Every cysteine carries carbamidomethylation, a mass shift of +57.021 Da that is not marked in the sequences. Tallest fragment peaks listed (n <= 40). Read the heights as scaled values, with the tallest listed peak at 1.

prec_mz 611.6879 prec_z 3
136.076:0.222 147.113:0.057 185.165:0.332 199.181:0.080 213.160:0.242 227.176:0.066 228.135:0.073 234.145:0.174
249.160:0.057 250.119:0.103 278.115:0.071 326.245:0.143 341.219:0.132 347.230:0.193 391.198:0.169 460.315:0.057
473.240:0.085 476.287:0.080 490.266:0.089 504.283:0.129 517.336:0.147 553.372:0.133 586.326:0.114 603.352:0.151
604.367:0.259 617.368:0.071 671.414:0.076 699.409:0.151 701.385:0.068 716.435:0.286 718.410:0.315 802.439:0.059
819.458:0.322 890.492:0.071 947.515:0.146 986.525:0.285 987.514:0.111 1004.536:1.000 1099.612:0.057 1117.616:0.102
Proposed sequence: VLLLNYIGGATNSGILSK
P(correct): 99%
Modified residues: none
Elemental formula: C83H141N21O25
Mass error: +0.6 ppm
Explained intensity: 89%
Bonds covered: 15 of 17
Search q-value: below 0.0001
From protein: Protoporphyrinogen oxidase (KIW84_064321, A0A9D5A5Z7)
Location: 429-446
Observed mass: 1832.042 Da
Labelled peaks:
136.076  imm(Y)
147.113  y1+
185.165  a2+
199.181  internal LL-CO
213.160  b2+
227.176  internal LL
228.135  internal LN
234.145  y2+
250.119  internal NY-CO
278.115  internal NY
326.245  b3+
341.219  internal LLN
347.230  y3+
391.198  internal LNY
460.315  y4+
504.283  internal LLNY
517.336  y5+
553.372  b5+
604.367  y6+
699.409  b6-NH3+
701.385  y7-NH3+
716.435  b6+
718.410  y7+
802.439  y8-NH3+
819.458  y8+
890.492  y9+
947.515  y10+
986.525  y11-H2O+
987.514  y11-NH3+
1004.536  y11+
1099.612  y12-H2O+
1117.616  y12+

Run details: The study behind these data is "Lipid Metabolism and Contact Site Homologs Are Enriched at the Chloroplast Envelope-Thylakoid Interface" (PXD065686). organism=Lathyrus oleraceus. Sample conditions: material: chloroplast membrane fraction; extract: sucrose gradient membrane fraction, in-gel tryptic digest. Peptides were generated by digestion with trypsin. Mass spectrometer used: Orbitrap Eclipse.